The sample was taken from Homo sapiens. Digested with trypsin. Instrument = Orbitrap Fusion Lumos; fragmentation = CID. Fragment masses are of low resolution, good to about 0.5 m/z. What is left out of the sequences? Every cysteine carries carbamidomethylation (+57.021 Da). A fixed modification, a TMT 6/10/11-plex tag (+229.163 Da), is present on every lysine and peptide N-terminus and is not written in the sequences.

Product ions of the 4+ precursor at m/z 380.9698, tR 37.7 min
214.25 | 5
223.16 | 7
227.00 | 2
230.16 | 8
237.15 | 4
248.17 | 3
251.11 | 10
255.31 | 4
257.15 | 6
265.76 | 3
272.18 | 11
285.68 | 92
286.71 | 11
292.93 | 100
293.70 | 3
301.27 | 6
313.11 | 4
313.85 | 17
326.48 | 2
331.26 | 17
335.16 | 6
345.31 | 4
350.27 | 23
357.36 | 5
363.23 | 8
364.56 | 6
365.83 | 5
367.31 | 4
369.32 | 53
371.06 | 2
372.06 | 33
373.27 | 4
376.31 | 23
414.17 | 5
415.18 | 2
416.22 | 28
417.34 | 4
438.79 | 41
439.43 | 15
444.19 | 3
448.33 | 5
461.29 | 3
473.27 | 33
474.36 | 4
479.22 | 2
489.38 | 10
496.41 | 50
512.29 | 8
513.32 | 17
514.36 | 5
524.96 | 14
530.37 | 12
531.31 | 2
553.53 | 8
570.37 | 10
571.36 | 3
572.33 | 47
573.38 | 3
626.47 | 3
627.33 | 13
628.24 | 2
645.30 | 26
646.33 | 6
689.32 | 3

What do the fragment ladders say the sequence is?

The precursor has m/z 380.9698 and charge 4+, which gives a neutral mass of 1519.850 Da.

Starting from water plus a proton (19.018), the y series reads from the C-terminus:
y1 376.31: +357.29 = K(+229.16)
y2 513.32: +137.01 = H
y3 626.47: +113.15 = L/I
From: last y ion; to: whole peptide (MH+); difference: 894.39 = an unassigned stretch

b series, read from the N-terminus, beginning at a proton (1.007):
b1 301.27: +300.26 = A with the terminal +229.16
b2 416.22: +114.95 = D
b3 473.27: +57.05 = G
b4 530.37: +57.10 = G
b5 645.30: +114.93 = D

Across the two ladders, b 645.30 to the complement of y 626.47: 250.09 = maybe H + L/I, or S + Y; order not shown

Partial sequence: ADGGD{250.09}LHK. L stands for leucine or isoleucine, which have the same mass.

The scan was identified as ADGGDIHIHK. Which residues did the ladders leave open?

IH accounts for the 250.09 gap (calc. 250.143).
Calculated mass 1519.851 Da; observed 1519.850 Da.

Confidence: firm
Fragment ions: 292.93 = y5³⁺ | 301.27 = b1 | 313.85 = y3²⁺ | 331.26 = y6³⁺ | 350.27 = y7³⁺ | 369.32 = y8³⁺ | 376.31 = y1 | 416.22 = b2 | 417.34 = b2+i | 438.79 = y5²⁺ | 473.27 = b3 | 474.36 = b3+i | 496.41 = y6²⁺ | 512.29 = b4-H2O | 513.32 = y2 | 514.36 = y2+i | 524.96 = y7²⁺ | 530.37 = b4 | 531.31 = b4+i | 626.47 = y3 | 627.33 = b5-H2O | 628.24 = b5-H2O+i | 645.30 = b5 | 646.33 = b5+i